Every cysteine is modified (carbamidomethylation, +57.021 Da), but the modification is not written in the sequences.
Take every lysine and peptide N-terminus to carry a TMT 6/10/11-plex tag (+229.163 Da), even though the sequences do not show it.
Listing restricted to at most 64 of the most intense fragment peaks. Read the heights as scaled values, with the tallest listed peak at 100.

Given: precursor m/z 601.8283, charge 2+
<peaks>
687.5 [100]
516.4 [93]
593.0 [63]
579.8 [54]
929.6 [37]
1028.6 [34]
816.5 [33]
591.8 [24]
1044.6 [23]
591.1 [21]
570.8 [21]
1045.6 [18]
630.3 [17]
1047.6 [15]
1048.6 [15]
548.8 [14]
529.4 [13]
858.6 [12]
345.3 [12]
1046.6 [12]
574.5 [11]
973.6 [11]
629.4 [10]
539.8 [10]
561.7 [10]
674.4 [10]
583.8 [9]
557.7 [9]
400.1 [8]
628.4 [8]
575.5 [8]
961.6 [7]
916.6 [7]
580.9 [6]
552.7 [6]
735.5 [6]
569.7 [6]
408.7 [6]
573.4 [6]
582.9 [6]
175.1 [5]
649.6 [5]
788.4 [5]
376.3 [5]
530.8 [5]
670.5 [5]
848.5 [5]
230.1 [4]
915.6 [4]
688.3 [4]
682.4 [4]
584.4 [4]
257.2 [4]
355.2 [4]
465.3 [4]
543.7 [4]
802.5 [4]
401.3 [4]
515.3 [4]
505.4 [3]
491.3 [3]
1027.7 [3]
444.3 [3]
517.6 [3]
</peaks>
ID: GNDNWLVR (firm)
Precursor error: +1.2 ppm
Cleavages seen: 7 of 7
Source protein: Phosphatidylinositol 4-kinase type 2-beta (PI4K2B, Q8TCG2)
Residues: 306-313
Measured neutral mass: 1201.642 Da
Ion assignments: y1 = 175.1 | y2-17 = 257.2 | b2 = 401.3 | b3 = 516.4 | y4 = 573.4 | parent-18(2+) = 593.0 | b4 = 630.3 | y5-17 = 670.5 | y5 = 687.5 | y5+i = 688.3 | y6 = 802.5 | b5 = 816.5 | y7 = 916.6 | b6 = 929.6 | b7 = 1028.6

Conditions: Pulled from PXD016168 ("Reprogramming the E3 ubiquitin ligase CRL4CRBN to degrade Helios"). The analysed material came from Homo sapiens. Recorded for this sample: run type: fraction series; strain: Jurkat; material: cells; health: T-cell acute lymphoblastic leukemia cell line; time: 4 hours; tmt channels: vehicle (DMSO) x3, ALV1 1 µM, ALV2 1 µM; fraction: 20. The peptides come from proteins digested with trypsin. Fragment spectra were generated by CID and measured on Orbitrap Fusion Lumos. Fragment masses are of low resolution, good to about 0.5 m/z.